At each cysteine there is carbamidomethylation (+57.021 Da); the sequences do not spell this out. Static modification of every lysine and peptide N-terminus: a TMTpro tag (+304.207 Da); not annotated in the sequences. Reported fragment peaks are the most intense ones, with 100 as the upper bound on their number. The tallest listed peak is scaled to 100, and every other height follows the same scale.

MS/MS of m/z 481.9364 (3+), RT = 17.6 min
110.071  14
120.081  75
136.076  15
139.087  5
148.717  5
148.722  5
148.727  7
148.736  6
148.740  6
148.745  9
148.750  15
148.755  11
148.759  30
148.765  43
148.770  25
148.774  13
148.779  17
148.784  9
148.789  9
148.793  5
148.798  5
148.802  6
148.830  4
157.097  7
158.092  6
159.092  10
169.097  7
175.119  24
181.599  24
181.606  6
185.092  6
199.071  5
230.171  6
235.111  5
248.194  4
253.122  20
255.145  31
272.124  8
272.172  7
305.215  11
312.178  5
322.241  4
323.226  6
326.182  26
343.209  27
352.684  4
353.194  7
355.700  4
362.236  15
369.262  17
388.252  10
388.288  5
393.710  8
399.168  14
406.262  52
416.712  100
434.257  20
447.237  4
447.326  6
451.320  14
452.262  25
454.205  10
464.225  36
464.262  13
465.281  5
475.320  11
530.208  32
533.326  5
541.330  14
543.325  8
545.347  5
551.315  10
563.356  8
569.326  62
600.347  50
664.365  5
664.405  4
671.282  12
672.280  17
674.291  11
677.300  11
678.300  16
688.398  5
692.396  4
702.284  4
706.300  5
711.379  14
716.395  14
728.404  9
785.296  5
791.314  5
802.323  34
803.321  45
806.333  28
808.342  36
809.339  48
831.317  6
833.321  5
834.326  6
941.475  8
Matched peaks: y1 +R 175.12 | y3 +PA 343.21 | y5 +SL 543.33 | y6 +G 600.35 | y7 +Q 728.40 | b1 +T 406.26 | b2 +Y 569.33 | b3 +F 716.40 | y1-NH3 158.09 | y3-NH3 326.18 | y7-NH3 711.38 | y7-H2O++ 355.70 | b2-H2O 551.32 | a2 541.33 | a3 688.40 | imm F 120.08 | imm Y 136.08 | whole tag 305.22
Interpretation: TYFQGSLPAR, near certain, 98%
Molecular formula: C60[13C]7H103N15[15N]2O18 | Theoretical neutral mass: 1442.7843 Da | Share of listed intensity explained: 28% | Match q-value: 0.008 | Species: Mus musculus | Precursor neutral mass: 1442.787 Da | Residues whose order the peaks leave open: S6-L7, P8-A9

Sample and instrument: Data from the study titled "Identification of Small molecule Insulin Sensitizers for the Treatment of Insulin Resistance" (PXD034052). Sample source (organism): Mus musculus. Sample details: multiplex: pooled TMTpro-16plex channels of mixed experimental conditions. The enzyme used for digestion was trypsin. The measurements used Orbitrap Eclipse as the mass spectrometer and HCD for fragmentation.